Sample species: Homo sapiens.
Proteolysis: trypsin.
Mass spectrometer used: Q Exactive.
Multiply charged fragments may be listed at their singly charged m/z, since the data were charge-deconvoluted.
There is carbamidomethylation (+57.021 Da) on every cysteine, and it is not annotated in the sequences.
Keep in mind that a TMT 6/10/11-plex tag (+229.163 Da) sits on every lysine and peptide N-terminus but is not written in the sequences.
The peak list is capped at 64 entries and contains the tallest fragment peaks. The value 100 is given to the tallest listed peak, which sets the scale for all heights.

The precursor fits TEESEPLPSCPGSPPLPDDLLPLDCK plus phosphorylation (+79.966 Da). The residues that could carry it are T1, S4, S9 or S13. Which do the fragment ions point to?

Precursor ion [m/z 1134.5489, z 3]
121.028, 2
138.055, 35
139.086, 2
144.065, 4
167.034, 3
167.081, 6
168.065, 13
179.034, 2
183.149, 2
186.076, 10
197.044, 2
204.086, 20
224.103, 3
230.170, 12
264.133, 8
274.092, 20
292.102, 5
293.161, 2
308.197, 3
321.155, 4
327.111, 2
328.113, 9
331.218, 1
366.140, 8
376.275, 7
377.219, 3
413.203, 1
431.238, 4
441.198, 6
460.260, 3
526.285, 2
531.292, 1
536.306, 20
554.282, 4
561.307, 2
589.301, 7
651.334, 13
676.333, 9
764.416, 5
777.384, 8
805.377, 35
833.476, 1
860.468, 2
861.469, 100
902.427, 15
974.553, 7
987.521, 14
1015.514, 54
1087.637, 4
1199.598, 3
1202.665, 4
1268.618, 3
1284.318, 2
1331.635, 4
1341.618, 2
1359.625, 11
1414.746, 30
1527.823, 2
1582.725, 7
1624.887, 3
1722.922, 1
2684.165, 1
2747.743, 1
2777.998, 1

The site is S13, and the peptide is written TEESEPLPSCPGS[Phospho]PPLPDDLLPLDCK. Ion(s) b9 at 1199.598 and b10 at 1359.625: match for S13, no match for S9. Placement on S13 fits b5 at 805.377, b6 at 902.427 and b7 at 1015.514; placement on S4 does not. A fit to b5 at 805.377, b6 at 902.427 and b7 at 1015.514 is obtained with S13 and not with T1.

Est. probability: 99%
Assignments: y5 (861.469), b7 (1015.514), b5 (805.377), y10 (1414.746), y2 (536.306), b6 (902.427), a7 (987.521), y3 (651.334), cleaved tag (230.170), b10 (1359.625), internal PDD (328.113), b4 (676.333), a5 (777.384), y6 (974.553), b13-H3PO4 (1582.725), b3 (589.301), y1 (376.275), internal LPDD (441.198), y4 (764.416), y7 (1087.637), y8 (1202.665), internal PDDLL (554.282), y5++ (431.238), a10 (1331.635), internal PLP (308.197), y12 (1624.887), b2 (460.260), b9 (1199.598), a3 (561.307), y11 (1527.823), b10-H2O (1341.618), b1 (331.218)